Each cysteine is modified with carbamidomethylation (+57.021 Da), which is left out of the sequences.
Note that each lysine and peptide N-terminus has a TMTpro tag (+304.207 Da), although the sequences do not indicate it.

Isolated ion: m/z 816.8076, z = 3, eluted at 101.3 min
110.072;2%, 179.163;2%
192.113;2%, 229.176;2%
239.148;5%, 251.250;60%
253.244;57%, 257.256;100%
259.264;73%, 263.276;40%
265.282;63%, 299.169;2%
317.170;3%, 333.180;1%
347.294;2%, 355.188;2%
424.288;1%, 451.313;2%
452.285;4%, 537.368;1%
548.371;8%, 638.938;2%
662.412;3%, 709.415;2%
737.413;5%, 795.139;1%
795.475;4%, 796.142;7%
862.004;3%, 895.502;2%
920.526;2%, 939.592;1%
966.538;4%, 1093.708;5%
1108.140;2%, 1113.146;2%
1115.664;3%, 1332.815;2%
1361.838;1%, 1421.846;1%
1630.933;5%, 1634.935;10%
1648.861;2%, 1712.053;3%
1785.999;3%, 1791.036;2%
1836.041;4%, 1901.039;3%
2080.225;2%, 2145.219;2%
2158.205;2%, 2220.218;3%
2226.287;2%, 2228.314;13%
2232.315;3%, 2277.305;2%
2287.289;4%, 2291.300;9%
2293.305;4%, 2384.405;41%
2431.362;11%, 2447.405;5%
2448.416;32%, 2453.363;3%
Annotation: 451.313 y1 +K, 548.371 y2 +P, 662.412 y3 +N, 452.285 b1 +F, 737.413 b4 +LGD, 895.502 b6 +SA, 966.538 b7 +A, 1901.039 b13, 424.288 a1, 537.368 a2, 709.415 a4, 795.475 parent-64(3+), 2448.416 parent
Possible peptides: {"FLGDSAAGM[+15.9949]AIKNPK": "90%"}
Formula: C91[13C]21H185N21[15N]6O30S
Calculated monoisotopic mass: 2447.4028 Da
Bond coverage: 7 of 14
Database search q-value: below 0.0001
Neutral mass: 2447.401 Da
Order taken from the database: L2-D4, S5-A6, G8-K12

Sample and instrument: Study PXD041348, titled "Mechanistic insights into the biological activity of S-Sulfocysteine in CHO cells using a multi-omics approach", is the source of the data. The sample was taken from Cricetulus griseus. The sample: run type: fraction series; strain: CHO-K1 GS; material: cells; extract: tryptic peptides, high pH reversed-phase fraction; fraction: fraction 4. Protein digestion was performed with trypsin. Spectra were acquired on timsTOF Pro.